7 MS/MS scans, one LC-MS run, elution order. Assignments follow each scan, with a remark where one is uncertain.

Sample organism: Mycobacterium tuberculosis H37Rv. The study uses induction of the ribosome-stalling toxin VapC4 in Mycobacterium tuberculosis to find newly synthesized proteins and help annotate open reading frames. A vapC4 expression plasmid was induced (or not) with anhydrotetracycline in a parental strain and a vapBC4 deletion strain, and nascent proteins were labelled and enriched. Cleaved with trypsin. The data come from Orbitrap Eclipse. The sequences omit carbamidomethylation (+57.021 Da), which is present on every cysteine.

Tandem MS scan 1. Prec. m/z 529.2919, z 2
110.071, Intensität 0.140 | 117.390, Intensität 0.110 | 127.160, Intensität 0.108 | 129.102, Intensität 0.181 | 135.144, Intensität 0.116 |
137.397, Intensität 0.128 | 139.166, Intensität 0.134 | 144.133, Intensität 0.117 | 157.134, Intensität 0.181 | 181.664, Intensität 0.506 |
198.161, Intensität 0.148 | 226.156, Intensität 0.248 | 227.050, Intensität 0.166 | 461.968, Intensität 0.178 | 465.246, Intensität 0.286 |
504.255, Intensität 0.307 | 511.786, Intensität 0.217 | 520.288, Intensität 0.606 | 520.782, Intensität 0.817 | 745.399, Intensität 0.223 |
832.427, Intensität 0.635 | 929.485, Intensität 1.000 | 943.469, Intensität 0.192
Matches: {"KPSQLSGGQR": "90%"}
Mods: none
Calculated monoisotopic mass: 1056.5676 Da
Precursor mass error: +1.6 ppm
Intensity explained: 63%
Bonds covered: 4 of 9
From protein: Trehalose import ATP-binding protein SugC (sugC, P9WQI3)
Fragment ions: 198.161 = a(2), 226.156 = b(2), 465.246 = y(9)^2, 504.255 = y(5), 520.288 = prec-H2O^2, 520.782 = prec-NH3^2, 745.399 = y(7), 832.427 = y(8), 929.485 = y(9)

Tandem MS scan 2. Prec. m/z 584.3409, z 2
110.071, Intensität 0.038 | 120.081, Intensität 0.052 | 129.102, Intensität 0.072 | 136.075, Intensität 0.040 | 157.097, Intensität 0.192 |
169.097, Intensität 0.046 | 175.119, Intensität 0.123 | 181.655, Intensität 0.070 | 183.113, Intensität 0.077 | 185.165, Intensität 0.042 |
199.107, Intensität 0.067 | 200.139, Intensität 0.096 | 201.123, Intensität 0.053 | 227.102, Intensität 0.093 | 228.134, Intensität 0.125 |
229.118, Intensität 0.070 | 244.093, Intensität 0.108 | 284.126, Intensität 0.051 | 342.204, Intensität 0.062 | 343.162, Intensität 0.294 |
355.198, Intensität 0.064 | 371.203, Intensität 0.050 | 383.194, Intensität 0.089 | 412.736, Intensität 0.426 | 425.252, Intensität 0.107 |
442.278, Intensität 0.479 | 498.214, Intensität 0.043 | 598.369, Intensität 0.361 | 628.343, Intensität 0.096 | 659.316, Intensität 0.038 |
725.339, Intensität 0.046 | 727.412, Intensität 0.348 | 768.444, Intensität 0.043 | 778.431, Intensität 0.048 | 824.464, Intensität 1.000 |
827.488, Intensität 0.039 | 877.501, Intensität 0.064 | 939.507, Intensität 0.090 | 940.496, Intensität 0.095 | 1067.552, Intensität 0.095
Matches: {"LDIVVASVHSK": "90%"}
Mods: none
Calculated monoisotopic mass: 1166.6659 Da
Precursor mass error: +1.1 ppm
Intensity explained: 15%
Bonds covered: 5 of 10
From protein: Polymerase/histidinol phosphatase N-terminal domain-containing protein (Rv3856c, P96221)
Fragment ions: 110.071 = immonium H, 129.102 = y(1)-H2O, 201.123 = a(2), 229.118 = b(2), 342.204 = b(3), 371.203 = y(3), 628.343 = y(6), 727.412 = y(7)
Likely co-fragmented peptide: VGADPEGVPGLR/2 at m/z 583.81, with 157.097 = b(2), 175.119 = y(1), 228.134 = b(3), 343.162 = b(4), 442.278 = y(4), 598.369 = y(6), 824.464 = y(8), 1067.552 = y(11)

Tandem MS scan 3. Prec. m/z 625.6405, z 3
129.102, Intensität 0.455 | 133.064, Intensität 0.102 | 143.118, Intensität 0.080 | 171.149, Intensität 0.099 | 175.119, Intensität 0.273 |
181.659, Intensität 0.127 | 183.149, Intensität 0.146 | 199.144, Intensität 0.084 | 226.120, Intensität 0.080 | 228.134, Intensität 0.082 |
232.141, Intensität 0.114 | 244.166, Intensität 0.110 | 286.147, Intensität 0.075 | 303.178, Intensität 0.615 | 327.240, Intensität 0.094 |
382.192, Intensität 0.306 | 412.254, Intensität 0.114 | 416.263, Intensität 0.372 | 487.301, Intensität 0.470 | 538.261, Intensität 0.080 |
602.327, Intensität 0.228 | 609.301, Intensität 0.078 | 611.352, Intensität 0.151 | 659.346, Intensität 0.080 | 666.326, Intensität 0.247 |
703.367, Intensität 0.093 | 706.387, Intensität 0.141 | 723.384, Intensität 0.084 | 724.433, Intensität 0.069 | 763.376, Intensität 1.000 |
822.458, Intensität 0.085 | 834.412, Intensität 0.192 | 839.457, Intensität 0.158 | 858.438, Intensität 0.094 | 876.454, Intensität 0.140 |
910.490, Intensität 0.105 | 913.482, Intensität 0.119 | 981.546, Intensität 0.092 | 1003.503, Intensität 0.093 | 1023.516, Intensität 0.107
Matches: {"EVHGIGLSTM[+15.9949]APGAYAER": "90%"}
Mods: oxidation on M10
Calculated monoisotopic mass: 1873.8992 Da
Precursor mass error: +0.2 ppm
Intensity explained: 36%
Bonds covered: 7 of 17
From protein: Possible dehydrogenase (Rv3726, O69693)
Fragment ions: 175.119 = y(1), 226.120 = internal-APG, 228.134 = internal-GIG, 382.192 = y(7)^2, 538.261 = y(4), 609.301 = y(5), 666.326 = y(6), 706.387 = b(7), 763.376 = y(7), 834.412 = y(8), 876.454 = b(9)-H2O

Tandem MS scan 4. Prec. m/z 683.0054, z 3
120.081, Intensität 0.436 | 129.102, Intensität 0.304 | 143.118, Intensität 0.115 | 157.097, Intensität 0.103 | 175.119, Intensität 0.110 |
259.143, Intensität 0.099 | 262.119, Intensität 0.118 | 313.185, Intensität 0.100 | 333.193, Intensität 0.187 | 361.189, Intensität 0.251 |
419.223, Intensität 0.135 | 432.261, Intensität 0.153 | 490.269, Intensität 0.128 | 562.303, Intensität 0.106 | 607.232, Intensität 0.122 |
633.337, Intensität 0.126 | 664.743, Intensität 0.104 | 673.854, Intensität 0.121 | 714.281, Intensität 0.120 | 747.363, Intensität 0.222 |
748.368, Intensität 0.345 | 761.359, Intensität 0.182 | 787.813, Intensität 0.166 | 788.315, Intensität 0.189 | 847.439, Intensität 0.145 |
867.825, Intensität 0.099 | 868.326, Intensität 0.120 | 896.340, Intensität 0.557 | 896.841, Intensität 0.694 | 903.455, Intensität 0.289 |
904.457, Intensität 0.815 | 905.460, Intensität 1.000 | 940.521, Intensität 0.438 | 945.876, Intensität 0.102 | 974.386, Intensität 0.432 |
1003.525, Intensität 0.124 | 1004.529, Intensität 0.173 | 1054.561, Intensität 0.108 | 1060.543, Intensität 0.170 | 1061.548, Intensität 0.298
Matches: {"TKDVHIGPSDHVGWLDDR": "60%"}
Fragment ions: 175.119 = y(1), 761.359 = y(6)
Likely co-fragmented peptide: VGFGVGVDAAAGSAGK/2 at m/z 681.85, with 157.097 = b(2), 361.189 = b(4), 419.223 = y(5), 747.363 = y(9), 903.455 = y(11)

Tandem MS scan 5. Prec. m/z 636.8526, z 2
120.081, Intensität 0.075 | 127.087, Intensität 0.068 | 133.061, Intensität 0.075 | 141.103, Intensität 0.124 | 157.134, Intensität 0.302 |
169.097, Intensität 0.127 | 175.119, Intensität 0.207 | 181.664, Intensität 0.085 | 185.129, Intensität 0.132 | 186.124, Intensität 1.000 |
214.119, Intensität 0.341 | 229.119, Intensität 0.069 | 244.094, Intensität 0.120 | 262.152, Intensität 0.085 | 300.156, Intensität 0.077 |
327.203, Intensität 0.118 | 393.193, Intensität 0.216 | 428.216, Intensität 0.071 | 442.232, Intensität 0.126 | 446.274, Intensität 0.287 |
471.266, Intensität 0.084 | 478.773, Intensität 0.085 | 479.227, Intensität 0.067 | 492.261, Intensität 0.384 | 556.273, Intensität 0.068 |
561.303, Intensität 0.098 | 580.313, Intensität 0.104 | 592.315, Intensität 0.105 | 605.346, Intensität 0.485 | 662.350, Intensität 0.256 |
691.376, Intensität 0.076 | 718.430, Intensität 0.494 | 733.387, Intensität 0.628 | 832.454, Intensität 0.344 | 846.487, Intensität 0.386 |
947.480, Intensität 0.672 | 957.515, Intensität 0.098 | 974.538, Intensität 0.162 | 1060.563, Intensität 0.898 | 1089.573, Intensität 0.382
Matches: {"LPSANVVISNMK": "90%"}
Mods: none
Calculated monoisotopic mass: 1271.6908 Da
Precursor mass error: -0.1 ppm
Intensity explained: 5%
Bonds covered: 4 of 11
From protein: Probable diacyglycerol O-acyltransferase Tgs4 (tgs4, P9WKC3)
Fragment ions: 479.227 = y(4), 580.313 = y(11)^2, 592.315 = y(5), 691.376 = y(6), 957.515 = y(9)-H2O
Likely co-fragmented peptide: ALDQQLIVMSR/2 at m/z 637.35, with 175.119 = y(1), 185.129 = b(2), 262.152 = y(2), 300.156 = b(3), 393.193 = y(3), 428.216 = b(4), 492.261 = y(4), 556.273 = b(5), 605.346 = y(5), 718.430 = y(6), 846.487 = y(7), 1089.573 = y(9)

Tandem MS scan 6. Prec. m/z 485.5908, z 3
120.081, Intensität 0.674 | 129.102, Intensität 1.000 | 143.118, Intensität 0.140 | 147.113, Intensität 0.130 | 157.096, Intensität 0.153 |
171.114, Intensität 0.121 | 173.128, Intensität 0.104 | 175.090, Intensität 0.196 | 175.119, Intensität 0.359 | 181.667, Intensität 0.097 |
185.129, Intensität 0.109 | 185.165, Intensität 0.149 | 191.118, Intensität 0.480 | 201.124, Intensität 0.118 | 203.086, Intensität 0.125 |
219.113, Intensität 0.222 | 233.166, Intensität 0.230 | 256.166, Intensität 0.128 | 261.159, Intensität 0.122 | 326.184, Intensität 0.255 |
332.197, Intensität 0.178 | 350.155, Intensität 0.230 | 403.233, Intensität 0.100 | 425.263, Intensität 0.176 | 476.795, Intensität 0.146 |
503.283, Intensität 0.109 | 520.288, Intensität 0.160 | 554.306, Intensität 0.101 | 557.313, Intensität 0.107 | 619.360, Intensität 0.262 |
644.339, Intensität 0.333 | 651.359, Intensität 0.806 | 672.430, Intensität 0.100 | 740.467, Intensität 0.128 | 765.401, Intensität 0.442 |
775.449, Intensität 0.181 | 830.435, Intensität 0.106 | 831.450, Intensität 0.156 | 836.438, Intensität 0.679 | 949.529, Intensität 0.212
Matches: {"GVMAFLANPELHR": "99%"}
Mods: none
Calculated monoisotopic mass: 1453.7500 Da
Precursor mass error: +0.4 ppm
Intensity explained: 71%
Bonds covered: 8 of 12
From protein: p-hydroxybenzoic acid--AMP ligase FadD22 (fadD22, P9WQ61)
Fragment ions: 120.081 = immonium F, 129.102 = a(2), 157.096 = b(2), 175.090 = internal-MA-CO, 175.119 = y(1), 185.129 = internal-LA, 191.118 = internal-AF-CO, 203.086 = internal-MA, 219.113 = internal-AF, 233.166 = internal-FL-CO, 261.159 = internal-FL, 326.184 = y(5)^2, 332.197 = internal-AFL, 350.155 = internal-MAF, 403.233 = internal-AFLA, 425.263 = y(3), 554.306 = y(4), 651.359 = y(5), 765.401 = y(6), 836.438 = y(7), 949.529 = y(8)

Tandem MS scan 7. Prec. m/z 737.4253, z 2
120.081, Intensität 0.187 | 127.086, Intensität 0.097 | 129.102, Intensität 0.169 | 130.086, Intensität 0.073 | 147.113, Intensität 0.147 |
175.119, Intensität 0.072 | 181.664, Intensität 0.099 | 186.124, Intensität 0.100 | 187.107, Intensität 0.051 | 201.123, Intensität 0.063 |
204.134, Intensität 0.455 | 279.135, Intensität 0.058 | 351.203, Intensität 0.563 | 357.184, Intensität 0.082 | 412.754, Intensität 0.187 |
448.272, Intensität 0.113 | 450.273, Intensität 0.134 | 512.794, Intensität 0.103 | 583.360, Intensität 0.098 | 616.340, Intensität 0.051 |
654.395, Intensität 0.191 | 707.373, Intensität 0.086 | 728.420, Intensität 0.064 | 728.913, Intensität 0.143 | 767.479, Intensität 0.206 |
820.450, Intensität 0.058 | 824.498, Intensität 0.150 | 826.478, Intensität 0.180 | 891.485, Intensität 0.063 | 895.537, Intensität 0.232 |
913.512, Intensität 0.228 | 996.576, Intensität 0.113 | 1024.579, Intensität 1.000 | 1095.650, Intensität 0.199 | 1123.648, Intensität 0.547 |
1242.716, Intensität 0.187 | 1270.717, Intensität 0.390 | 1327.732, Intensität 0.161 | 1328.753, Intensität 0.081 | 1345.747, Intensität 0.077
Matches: {"RAELLALGAEVFGK": "99%"}
Mods: none
Calculated monoisotopic mass: 1472.8351 Da
Precursor mass error: +0.6 ppm
Intensity explained: 84%
Bonds covered: 10 of 13
From protein: Probable transcriptional regulatory protein (Probably TetR-family) (Rv3295, P96900)
Fragment ions: 120.081 = immonium F, 129.102 = y(1)-H2O, 130.086 = y(1)-NH3, 147.113 = y(1), 186.124 = y(2)-H2O, 187.107 = y(2)-NH3, 204.134 = y(2), 351.203 = y(3), 357.184 = b(3), 412.754 = b(8)^2, 448.272 = b(9)^2, 450.273 = y(4), 512.794 = b(10)^2, 583.360 = b(5), 654.395 = b(6), 707.373 = y(7), 728.420 = prec-H2O^2, 728.913 = prec-NH3^2, 767.479 = b(7), 820.450 = y(8), 824.498 = b(8), 895.537 = b(9), 1024.579 = b(10), 1095.650 = a(11), 1123.648 = b(11), 1242.716 = a(12), 1270.717 = b(12), 1327.732 = b(13)